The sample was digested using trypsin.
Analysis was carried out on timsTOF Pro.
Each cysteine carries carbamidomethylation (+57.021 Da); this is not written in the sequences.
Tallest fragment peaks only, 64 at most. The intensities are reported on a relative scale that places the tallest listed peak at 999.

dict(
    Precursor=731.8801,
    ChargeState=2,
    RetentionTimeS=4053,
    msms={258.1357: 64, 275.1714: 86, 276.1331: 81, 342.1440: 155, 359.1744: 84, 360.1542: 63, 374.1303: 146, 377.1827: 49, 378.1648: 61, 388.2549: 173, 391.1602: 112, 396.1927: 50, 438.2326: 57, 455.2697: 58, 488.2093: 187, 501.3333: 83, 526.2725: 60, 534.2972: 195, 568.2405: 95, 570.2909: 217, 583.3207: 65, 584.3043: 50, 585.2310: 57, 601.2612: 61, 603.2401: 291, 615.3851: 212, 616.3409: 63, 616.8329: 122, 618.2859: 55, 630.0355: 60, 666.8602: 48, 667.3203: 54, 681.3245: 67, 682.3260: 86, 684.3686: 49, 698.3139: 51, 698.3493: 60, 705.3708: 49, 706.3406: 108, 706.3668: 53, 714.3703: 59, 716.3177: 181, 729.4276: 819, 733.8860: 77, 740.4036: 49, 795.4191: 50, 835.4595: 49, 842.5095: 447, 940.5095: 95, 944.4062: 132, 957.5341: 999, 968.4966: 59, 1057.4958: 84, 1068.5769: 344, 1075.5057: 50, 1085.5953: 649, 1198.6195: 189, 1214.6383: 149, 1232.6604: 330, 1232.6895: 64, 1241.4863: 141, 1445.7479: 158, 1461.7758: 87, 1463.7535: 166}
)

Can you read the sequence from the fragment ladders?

Given a precursor m/z of 731.8801 and a charge of 2+, the neutral mass equals 1461.746 Da.

y-ion series, C-terminus onward, starting at 19.018 (water plus a proton):
y2 275.1714: +256.1536 = a gap (could be K + Q, in either order)
y3 388.2549: +113.0835 = L/I
y4 501.3333: +113.0784 = L/I
y5 615.3851: +114.0518 = N
y6 729.4276: +114.0425 = N
y7 842.5095: +113.0819 = L/I
y8 957.5341: +115.0246 = D
y9 1085.5953: +128.0612 = Q
y10 1232.6604: +147.0651 = F
MH+ exceeds the last y ion by 230.09, corresponding to a gap (could be E + T, or M + V, in either order)

b ladder, starting at 1.007 for a proton, read from the N-terminus:
b? 378.1648: +377.1575 = residues left unassigned
b? 1075.5057: +697.3409 = residues left unassigned
From the last b ion to the whole peptide (MH+ - H2O): 369.24 = residues left unassigned

Result: [230.09]FQDLNNLL[256.1536], incomplete where a mass is shown. Leu and Ile weigh the same, so both are written L.

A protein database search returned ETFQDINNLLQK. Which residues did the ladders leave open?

ET weighs 230.090, for the gap of 230.09.
QK weighs 256.154, for the gap of 256.1536.
Whole peptide: calculated 1461.746 Da, measured 1461.746.

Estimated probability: 0.99
Annotated peaks: 275.1714 y2, 276.1331 internal-FQ, 360.1542 b3-H2O, 377.1827 internal-TFQ, 378.1648 b3, 388.2549 y3, 391.1602 internal-FQD, 488.2093 b4-H2O, 501.3333 y4, 534.2972 y9-H2O++, 603.2401 b5-H2O, 615.3851 y5, 616.8329 y10++, 716.3177 b6-H2O, 729.4276 y6, 842.5095 y7, 940.5095 y8-NH3, 944.4062 b8-H2O, 957.5341 y8, 1057.4958 b9-H2O, 1068.5769 y9-NH3, 1075.5057 b9, 1085.5953 y9, 1232.6604 y10